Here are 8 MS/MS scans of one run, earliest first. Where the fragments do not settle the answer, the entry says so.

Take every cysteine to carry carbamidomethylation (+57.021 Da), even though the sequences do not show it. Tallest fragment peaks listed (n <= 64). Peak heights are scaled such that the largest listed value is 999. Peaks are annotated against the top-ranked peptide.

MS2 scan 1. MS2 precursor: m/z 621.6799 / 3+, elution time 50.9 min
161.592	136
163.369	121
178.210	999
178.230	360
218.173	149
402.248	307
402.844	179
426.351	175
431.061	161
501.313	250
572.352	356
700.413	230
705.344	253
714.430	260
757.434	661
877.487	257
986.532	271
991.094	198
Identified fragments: 402.248 y3 +LNR; 501.313 y4 +V; 572.352 y5 +A; 700.413 y6 +Q; 757.434 y7 +G; 986.532 y9 +TQ; 714.430 b5; 877.487 b6 +Y
Proposed peptides:
1) KK(+114.04)PFVYTQGQAVLNR: tentative
2) K(+114.04)KPFVYTQGQAVLNR: tentative
These differ only in where the modification sits.
Precursor neutral mass: 1862.018 Da

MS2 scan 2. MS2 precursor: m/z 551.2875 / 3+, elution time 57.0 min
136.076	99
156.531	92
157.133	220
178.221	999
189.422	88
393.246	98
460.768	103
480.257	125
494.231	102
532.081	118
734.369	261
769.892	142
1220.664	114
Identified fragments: 393.246 y3 +VFK; 1220.664 y10; 734.369 y12++ +SC; 769.892 y13++ +A; 157.133 a2
Proposed peptides:
1) IASCGADK(+114.04)TLQVFK: good
Intensity explained: 33% | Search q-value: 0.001 | Precursor neutral mass: 1650.841 Da

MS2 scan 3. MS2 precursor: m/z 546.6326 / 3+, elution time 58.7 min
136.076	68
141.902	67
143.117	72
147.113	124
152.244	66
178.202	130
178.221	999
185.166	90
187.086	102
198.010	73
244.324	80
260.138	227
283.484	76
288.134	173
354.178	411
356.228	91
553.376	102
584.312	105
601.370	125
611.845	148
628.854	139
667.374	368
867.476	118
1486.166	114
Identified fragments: 147.113 y1 +K; 601.370 y5; 867.476 y7 +HE; 611.845 y9++ +K(+114.04)I; 288.134 b2 +TW; 667.374 y10-NH3++; 260.138 a2
Proposed peptides:
1) TWQK(+114.04)IHEPIMLK: good
Intensity explained: 32% | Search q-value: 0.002 | Precursor neutral mass: 1636.876 Da

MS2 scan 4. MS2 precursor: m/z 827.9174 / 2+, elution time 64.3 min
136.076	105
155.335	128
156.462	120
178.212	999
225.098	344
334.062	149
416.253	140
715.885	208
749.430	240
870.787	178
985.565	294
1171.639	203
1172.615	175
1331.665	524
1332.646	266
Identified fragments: 749.430 y6; 985.565 y8 +HV; 1171.639 y9 +W; 1331.665 y10 +C; 225.098 b2 +SH; 136.076 Y immonium
Proposed peptides:
1) SHVCWHVYGLLQR: good
Intensity explained: 42% | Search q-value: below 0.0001 | Precursor neutral mass: 1653.820 Da

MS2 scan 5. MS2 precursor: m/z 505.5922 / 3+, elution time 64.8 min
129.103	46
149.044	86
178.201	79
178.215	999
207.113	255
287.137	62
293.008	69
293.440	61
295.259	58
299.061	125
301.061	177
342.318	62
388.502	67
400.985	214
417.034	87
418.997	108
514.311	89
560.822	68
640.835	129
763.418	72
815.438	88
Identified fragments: 763.418 y6; 560.822 y9++ +MLL; 640.835 y10++ +C; 129.103 y1-H2O; 207.113 a2
Proposed peptides:
1) SFCMLLHLTQHK: good
Intensity explained: 19% | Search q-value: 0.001 | Precursor neutral mass: 1513.755 Da

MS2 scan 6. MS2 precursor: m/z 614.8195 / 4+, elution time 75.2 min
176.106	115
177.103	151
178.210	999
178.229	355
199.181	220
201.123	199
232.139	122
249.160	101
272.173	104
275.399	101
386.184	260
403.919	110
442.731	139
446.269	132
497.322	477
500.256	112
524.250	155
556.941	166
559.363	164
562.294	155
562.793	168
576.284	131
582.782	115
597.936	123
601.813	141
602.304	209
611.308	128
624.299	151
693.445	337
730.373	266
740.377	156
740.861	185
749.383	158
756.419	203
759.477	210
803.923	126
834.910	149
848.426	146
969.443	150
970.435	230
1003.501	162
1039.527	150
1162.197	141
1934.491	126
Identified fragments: 272.173 y2 +PR; 497.322 y4 +PK; 249.160 y4++; 693.445 y6 +PV; 1039.527 y9 +GEC; 601.813 y10++ +Y; 730.373 y13++ +GSI; 624.299 b5; 386.184 b6++ +F; 442.731 b7++ +L; 562.294 b10-H2O++; 562.793 b10-H2O++ isotope
Proposed peptides:
1) THTFHFLLGSIYGECPVPKPR: good
Intensity explained: 29% | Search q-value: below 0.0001 | Precursor neutral mass: 2455.249 Da

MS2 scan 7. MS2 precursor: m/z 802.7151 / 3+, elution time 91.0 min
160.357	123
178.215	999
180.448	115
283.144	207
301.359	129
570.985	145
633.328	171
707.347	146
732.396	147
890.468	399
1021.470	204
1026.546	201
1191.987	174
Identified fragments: 633.328 y4; 732.396 y5 +V; 890.468 y7 +SA; 283.144 a2
Proposed peptides:
1) FYQAEMEELDFISAVEK(+114.04)SR: tentative
Precursor neutral mass: 2405.123 Da

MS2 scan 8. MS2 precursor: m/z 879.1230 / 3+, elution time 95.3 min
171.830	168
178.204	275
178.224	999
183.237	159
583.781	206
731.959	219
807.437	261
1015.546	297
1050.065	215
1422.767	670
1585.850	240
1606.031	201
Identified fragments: 807.437 y6; 1422.767 y11; 1585.850 y12 +Y; 1015.546 y16++
Proposed peptides:
1) SLNQYPALYYPELYILK(+114.04)GGYR: tentative
Precursor neutral mass: 2634.347 Da

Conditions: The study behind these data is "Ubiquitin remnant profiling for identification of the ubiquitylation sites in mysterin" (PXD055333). Organism of origin: Homo sapiens. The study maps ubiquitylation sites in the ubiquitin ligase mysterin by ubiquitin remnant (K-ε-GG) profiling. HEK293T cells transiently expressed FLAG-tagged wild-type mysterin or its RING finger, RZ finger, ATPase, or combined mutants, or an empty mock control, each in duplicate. Recorded for this sample: strain: HEK293T; material: cells; extract: K-ε-GG ubiquitin remnant peptide enrichment. The protease here was trypsin. Tandem mass spectra were obtained on Orbitrap Fusion Lumos by means of HCD fragmentation.